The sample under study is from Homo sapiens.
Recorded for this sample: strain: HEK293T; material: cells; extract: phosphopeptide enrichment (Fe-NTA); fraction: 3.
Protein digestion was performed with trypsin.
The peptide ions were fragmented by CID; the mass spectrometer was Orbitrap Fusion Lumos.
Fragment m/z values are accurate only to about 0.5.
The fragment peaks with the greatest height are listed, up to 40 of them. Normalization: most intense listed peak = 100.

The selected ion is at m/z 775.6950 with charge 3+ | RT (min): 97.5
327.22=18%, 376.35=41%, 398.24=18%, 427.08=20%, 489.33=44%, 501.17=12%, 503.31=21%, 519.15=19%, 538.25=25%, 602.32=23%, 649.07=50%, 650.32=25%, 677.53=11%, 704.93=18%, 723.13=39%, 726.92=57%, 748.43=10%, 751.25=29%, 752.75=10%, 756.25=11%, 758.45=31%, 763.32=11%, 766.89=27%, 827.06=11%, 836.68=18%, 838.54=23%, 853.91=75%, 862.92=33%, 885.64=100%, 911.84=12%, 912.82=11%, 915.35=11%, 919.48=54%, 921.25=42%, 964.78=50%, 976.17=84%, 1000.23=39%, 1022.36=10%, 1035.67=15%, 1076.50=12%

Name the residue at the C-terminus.
Residue: arginine (R).

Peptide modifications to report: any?
Yes. To be listed: acetylation on the N-terminus and phosphorylation on S12.

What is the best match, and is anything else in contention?
  (ac)-AAAAASAPQQLS(ph)DEELFSQLR [0.90]
  (ac)-AAAAAS(ph)APQQLSDEELFSQLR [0.05]

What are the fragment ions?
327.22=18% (b4), 376.35=41% (?), 398.24=18% (b5), 427.08=20% (?), 489.33=44% (?), 501.17=12% (?), 503.31=21% (y4), 519.15=19% (?), 538.25=25% (b7-H2O), 602.32=23% (?), 649.07=50% (?), 650.32=25% (y5), 677.53=11% (?), 704.93=18% (?), 723.13=39% (?), 726.92=57% (?), 748.43=10% (?), 751.25=29% (?), 752.75=10% (?), 756.25=11% (?), 758.45=31% (?), 763.32=11% (y6 or b9-H2O), 766.89=27% (?), 827.06=11% (?), 836.68=18% (y14-H3PO4^2 or y13^2), 838.54=23% (b16^2), 853.91=75% (?), 862.92=33% (b17-H3PO4^2), 885.64=100% (y14^2), 911.84=12% (b17^2 or y15-H2O^2), 912.82=11% (?), 915.35=11% (?), 919.48=54% (?), 921.25=42% (y15^2), 964.78=50% (y16^2), 976.17=84% (?), 1000.23=39% (y17^2), 1022.36=10% (b11 or y19-H3PO4^2), 1035.67=15% (y18^2), 1076.50=12% (?)

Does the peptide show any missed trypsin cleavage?
Zero missed sites.

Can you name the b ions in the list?
b4, b5 and b16.